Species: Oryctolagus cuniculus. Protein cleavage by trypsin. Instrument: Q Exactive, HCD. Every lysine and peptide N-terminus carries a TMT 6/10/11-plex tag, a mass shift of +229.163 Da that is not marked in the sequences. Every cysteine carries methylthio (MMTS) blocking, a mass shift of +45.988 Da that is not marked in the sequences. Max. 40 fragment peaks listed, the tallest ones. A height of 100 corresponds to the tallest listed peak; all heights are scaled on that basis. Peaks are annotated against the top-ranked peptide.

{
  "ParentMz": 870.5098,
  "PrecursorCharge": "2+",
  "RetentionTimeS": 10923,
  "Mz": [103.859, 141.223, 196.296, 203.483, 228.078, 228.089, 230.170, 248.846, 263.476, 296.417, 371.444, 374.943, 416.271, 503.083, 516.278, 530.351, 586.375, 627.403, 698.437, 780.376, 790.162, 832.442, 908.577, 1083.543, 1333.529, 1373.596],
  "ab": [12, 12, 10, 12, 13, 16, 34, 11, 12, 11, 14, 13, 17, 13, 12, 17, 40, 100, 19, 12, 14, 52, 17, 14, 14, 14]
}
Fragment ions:
  230.17 cleaved tag
  416.27 b2
  530.35 y3
  586.38 b4
  627.40 y4
  698.44 y5
  832.44 b6
  908.58 y7
Best match: SVVAMDPIAPPGK (0.99)
Modifications: only the fixed ones; Calculated monoisotopic mass: 1739.0057 Da; From protein: Titin (A0A5F9CAU8); Species: Oryctolagus cuniculus